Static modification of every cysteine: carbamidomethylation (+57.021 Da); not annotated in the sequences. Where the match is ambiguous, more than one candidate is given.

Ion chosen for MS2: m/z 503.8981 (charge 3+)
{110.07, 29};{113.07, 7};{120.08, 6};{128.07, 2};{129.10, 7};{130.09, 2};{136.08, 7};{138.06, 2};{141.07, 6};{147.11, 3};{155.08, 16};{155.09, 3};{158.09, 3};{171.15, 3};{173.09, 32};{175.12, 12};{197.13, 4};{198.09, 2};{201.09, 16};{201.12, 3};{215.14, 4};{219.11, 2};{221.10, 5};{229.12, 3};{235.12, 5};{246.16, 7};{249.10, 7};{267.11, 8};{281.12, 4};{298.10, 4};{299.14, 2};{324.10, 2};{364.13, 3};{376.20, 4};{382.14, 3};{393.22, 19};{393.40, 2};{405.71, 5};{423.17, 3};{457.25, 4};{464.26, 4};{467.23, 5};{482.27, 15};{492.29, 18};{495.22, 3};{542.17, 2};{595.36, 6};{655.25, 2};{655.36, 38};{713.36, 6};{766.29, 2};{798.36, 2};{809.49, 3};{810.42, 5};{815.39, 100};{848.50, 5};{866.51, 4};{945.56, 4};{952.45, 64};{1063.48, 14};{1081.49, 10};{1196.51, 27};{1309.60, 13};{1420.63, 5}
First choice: AELDEHCYVFAR
Probability: 99%
Alternatives: nothing close
Elemental formula: C66H96N18O21S
Precursor error: +0.4 ppm
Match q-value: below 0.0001
From protein: Peptidase T (pepT, A0A0B7GVF1)
Measured neutral mass: 1508.672 Da
Residues the ladder does not order: A1-E2
Annotated peaks: [(110.07, "imm H"), (120.08, "imm F"), (136.08, "imm Y"), (158.09, "y1-NH3"), (173.09, "a2"), (175.12, "y1"), (201.09, "b2"), (201.12, "int LD-CO"), (219.11, "int FA"), (229.12, "int LD"), (246.16, "y2"), (249.10, "int EH-H2O"), (267.11, "int EH"), (298.10, "int HC"), (324.10, "int CY"), (364.13, "int DEH-H2O"), (376.20, "y3-NH3"), (382.14, "int DEH"), (393.22, "y3"), (423.17, "int CYV"), (492.29, "y4"), (495.22, "int LDEH"), (542.17, "int DEHC"), (655.36, "y5"), (798.36, "y6-NH3"), (815.39, "y6"), (952.45, "y7"), (1063.48, "y8-H2O"), (1081.49, "y8"), (1196.51, "y9"), (1309.60, "y10"), (1420.63, "y11-H2O")]

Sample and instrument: Sample conditions: organism: Treponema phagedenis; material: cell pellet. The protease used was trypsin. Instrument = Q Exactive.